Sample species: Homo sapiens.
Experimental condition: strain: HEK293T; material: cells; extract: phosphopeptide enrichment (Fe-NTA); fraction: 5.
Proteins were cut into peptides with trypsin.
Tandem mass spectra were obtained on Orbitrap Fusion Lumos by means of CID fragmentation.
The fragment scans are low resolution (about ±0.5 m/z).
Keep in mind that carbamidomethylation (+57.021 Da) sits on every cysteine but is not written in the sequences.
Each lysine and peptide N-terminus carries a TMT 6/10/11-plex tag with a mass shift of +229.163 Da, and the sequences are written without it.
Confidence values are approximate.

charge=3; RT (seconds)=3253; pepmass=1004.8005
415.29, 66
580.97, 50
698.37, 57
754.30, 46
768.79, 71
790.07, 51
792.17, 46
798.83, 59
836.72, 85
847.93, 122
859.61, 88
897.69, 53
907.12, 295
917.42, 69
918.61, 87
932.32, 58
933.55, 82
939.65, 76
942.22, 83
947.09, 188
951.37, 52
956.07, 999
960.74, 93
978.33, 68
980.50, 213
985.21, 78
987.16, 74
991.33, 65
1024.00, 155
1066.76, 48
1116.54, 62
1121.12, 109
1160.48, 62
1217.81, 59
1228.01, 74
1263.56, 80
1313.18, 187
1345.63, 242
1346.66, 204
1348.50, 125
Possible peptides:
1) GQPGNAYDGAGQPSAAYLSM[Oxidation]SQGAVANAN (0.90)
Mods: oxidation on M20 | Chemical formula: C123[13C]4H195N36[15N]O46S | Theoretical neutral mass: 3011.3882 Da | Bond coverage: 8 of 28 | Protein match: RNA-binding protein 14 (RBM14, Q96PK6) | Position in protein: 542-570 | Measured neutral mass: 3011.380 Da | Specificity: one end was not made by the enzyme | Order not fixed by the main ion series: G1-Q2, P3-A6, D8-Q12, P13-A16, Y17-S19, M20-A24, V25-A26, N27-N29
Matched peaks: b12 at 1345.63, b12 isotope at 1346.66, b26 2+ at 1348.50, y23-H2O 2+ at 1121.12, b16 2+ at 836.72, b24 2+ at 1263.56, b7 at 917.42, y10 at 978.33, b2 at 415.29, b6 at 754.30